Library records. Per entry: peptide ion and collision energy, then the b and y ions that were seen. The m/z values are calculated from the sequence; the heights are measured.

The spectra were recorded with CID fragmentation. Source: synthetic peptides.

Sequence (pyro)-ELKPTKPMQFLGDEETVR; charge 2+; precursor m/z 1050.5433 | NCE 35
1421.673|999 <y12>
633.320|210 <y5>
874.438|210 <y15(2+)>
1467.766|130 <b13>
679.414|110 <b6>
805.369|90 <y7>
918.453|80 <y8>
1065.521|80 <y9>
938.485|50 <y16(2+)>
1295.718|50 <b11>
1549.768|50 <y13>
504.278|40 <y4>
551.319|40 <b5>
775.388|40 <y13(2+)>
995.027|40 <y17(2+)>
1193.580|40 <y10>
1324.620|40 <y11>
1747.868|40 <y15>
533.264|30 <y9(2+)>
375.235|20 <y3>
450.271|20 <b4>
748.347|20 <y6>
907.507|20 <b8>
1035.566|20 <b9>
1182.634|20 <b10>
1596.809|20 <b14>
1725.852|20 <b15>
1925.968|20 <b17>
711.340|10 <y12(2+)>
825.911|10 <y14(2+)>
1352.740|10 <b12>
1650.816|10 <y14>

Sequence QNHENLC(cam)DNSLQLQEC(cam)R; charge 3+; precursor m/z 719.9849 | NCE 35
592.251|999 <y4>
705.335|939 <y5>
833.393|899 <y6>
464.192|719 <y3>
783.852|679 <b13(2+)>
847.881|589 <b14(2+)>
663.281|549 <b11(2+)>
912.402|430 <b15(2+)>
335.150|290 <y2>
606.739|280 <b10(2+)>
992.418|220 <b16(2+)>
946.477|200 <y7>
711.809|190 <y11(2+)>
574.280|180 <y9(2+)>
473.742|140 <y7(2+)>
563.223|140 <b9(2+)>
631.793|130 <y10(2+)>
727.310|120 <b12(2+)>
517.258|100 <y8(2+)>
417.200|90 <y6(2+)>
736.337|90 <b6>
506.201|80 <b8(2+)>
896.368|80 <b7>
1033.510|80 <y8>
1147.552|80 <y9>
1325.554|70 <b11>
825.372|60 <y13(2+)>
1125.438|60 <b9>
353.171|50 <y5(2+)>
1011.395|40 <b8>
1262.579|40 <y10>
509.210|30 <b4>
1212.470|30 <b10>
623.253|20 <b5>
1453.612|20 <b12>
380.168|10 <b3>
448.688|10 <b7(2+)>

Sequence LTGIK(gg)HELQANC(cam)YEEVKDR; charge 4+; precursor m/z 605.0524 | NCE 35
735.024|999 <y17(3+)>
768.706|340 <y18(3+)>
678.322|170 <y15(3+)>
551.923|110 <y13(3+)>
642.288|100 <y10(2+)>
706.317|50 <y11(2+)>
762.859|50 <y12(2+)>
503.788|30 <b8(2+)>
567.817|30 <b9(2+)>
716.016|30 <y16(3+)>
748.364|30 <b18(3+)>
827.380|30 <y13(2+)>
895.910|30 <y14(2+)>
215.139|20 <b2>
418.241|20 <y3>
447.246|20 <b7(2+)>
517.309|20 <y4>
548.272|20 <b13(3+)>
591.286|20 <b14(3+)>
646.352|20 <y5>
775.394|20 <y6>
508.909|10 <y12(3+)>
549.748|10 <y8(2+)>
634.300|10 <b15(3+)>
740.372|10 <b12(2+)>
764.441|10 <b6>
821.904|10 <b13(2+)>
938.458|10 <y7>

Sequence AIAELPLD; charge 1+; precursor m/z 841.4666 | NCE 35
498.292|999 <b5>
344.182|599 <y3>
708.429|380 <b7>
385.208|340 <b4>
457.266|170 <y4>
595.345|130 <b6>
586.308|80 <y5>
657.345|80 <y6>
256.166|20 <b3>

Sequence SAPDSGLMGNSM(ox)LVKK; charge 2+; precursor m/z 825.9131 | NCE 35
746.879|999 <y14(2+)>
640.839|240 <y12(2+)>
816.356|190 <b9>
1023.533|70 <y9>
782.397|50 <y15(2+)>
1193.638|40 <y11>
1280.670|30 <y12>
1376.618|30 <b14>
275.208|20 <y2>
374.276|20 <y3>
487.360|20 <y4>
628.294|20 <b7>
698.352|20 <y13(2+)>
752.860|20 <b15(2+)>
1136.617|20 <y10>
759.334|10 <b8>
1277.550|10 <b13>
1504.713|10 <b15>

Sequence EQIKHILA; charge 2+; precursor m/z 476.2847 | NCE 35
431.761|999 <b7(2+)>
453.282|207 <y4>
749.430|138 <b6>
203.139|103 <y2>
258.108|103 <b2>
581.377|103 <y5>
694.461|103 <y6>
227.145|69 <y4(2+)>
347.734|69 <y6(2+)>
371.193|69 <b3>
375.219|69 <b6(2+)>
636.346|69 <b5>
411.763|34 <y7(2+)>

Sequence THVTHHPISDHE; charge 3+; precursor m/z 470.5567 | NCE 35
586.278|999 <y10(2+)>
697.315|559 <y6>
349.161|500 <y6(2+)>
357.178|430 <b6(2+)>
239.114|350 <b2>
417.691|330 <y7(2+)>
631.805|260 <b11(2+)>
563.275|240 <b10(2+)>
576.289|210 <b5>
462.246|200 <b8(2+)>
536.744|200 <y9(2+)>
713.348|190 <b6>
487.178|130 <y4>
338.182|110 <b3>
285.119|70 <y2>
439.230|70 <b4>
486.220|70 <y8(2+)>
148.060|60 <y1>
400.146|60 <y3>
600.262|40 <y5>
405.704|30 <b7(2+)>
505.762|30 <b9(2+)>
654.808|30 <y11(2+)>
834.374|30 <y7>
300.635|10 <y5(2+)>

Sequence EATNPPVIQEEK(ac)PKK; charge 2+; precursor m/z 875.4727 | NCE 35
667.888|999 <y11(2+)>
1334.768|500 <y11>
775.433|170 <y13(2+)>
1041.594|170 <y8>
724.909|160 <y12(2+)>
1237.715|160 <y10>
810.951|150 <y14(2+)>
928.510|90 <y7>
372.261|80 <y3>
542.366|70 <y4>
1378.685|70 <b12>
800.451|60 <y6>
671.409|50 <y5>
822.436|50 <b8>
619.361|40 <y10(2+)>
709.352|30 <b7>
1079.537|30 <b10>
416.178|20 <b4>
513.230|20 <b5>
738.372|20 <b13(2+)>
802.420|20 <b14(2+)>
1140.662|20 <y9>
1208.579|20 <b11>
1448.811|20 <y12>
1603.833|20 <b14>

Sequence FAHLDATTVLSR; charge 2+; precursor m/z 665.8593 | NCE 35
556.807|999 <y10(2+)>
862.463|539 <y8>
975.547|330 <y9>
356.172|180 <b3>
747.436|150 <y7>
676.399|90 <y6>
469.256|80 <b4>
592.325|80 <y11(2+)>
584.283|70 <b5>
575.351|50 <y5>
375.235|40 <y3>
474.303|30 <y4>
655.320|30 <b6>
756.367|30 <b7>
956.484|20 <b9>
1069.568|20 <b10>
1112.606|20 <y10>
262.151|10 <y2>
857.415|10 <b8>